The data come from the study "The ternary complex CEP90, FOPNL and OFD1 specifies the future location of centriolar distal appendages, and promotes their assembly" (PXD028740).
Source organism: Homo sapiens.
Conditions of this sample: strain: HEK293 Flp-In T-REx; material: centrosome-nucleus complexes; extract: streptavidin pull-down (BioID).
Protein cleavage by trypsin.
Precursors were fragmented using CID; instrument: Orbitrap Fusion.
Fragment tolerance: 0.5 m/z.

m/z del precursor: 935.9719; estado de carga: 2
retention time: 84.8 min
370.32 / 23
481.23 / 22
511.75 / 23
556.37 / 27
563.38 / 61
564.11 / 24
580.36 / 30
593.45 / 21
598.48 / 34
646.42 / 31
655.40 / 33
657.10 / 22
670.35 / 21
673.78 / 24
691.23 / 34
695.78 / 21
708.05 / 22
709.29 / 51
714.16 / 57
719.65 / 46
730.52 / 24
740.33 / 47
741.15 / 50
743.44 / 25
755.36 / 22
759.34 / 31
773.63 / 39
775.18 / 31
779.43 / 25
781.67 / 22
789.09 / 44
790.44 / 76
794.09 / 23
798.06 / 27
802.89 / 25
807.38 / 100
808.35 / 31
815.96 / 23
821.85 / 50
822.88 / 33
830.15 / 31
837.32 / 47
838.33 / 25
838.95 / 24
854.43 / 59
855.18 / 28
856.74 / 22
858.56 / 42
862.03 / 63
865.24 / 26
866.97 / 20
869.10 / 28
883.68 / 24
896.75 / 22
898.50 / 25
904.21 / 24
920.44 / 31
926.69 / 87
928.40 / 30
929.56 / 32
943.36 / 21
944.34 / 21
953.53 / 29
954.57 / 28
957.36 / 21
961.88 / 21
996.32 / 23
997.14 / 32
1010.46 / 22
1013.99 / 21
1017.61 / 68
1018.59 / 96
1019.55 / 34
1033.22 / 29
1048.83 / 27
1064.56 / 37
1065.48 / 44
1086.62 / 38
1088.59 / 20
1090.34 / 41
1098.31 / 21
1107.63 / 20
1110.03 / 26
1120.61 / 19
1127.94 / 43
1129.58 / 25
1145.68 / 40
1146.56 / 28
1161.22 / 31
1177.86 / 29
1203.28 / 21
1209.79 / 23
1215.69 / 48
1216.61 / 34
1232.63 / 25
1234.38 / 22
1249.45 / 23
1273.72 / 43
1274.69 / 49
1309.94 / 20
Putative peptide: VEQQLGAQPLPFPGM(ox)DK, probability 90%; alternatively VEQQLGAQPLPFP(ox)GMDK, probability 10%
Too few site-determining ions to place the modification firmly.
Mods: oxidation on M15 | Molecular formula: C83H131N21O26S | Calculated mass: 1869.9295 Da | Share of listed intensity explained: 18% | Bonds covered: 7 of 16 | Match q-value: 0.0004 | From protein: Cleavage and polyadenylation specificity factor subunit 4 (CPSF4, O95639) | Location: 19-35 | Precursor neutral mass: 1869.929 Da | Termini: one end was not made by the enzyme | Stretches of unproven order: V1-L5, P11-F12, P13-K17
Labelled peaks (top candidate): 563.38 y(5), 580.36 b(5)-H2O, 598.48 b(5), 655.40 b(6), 807.38 y(7), 808.35 y(7) 13C, 854.43 b(8), 920.44 y(8), 1017.61 y(9), 1064.56 b(10), 1145.68 y(10), 1146.56 y(10) 13C, 1273.72 y(12)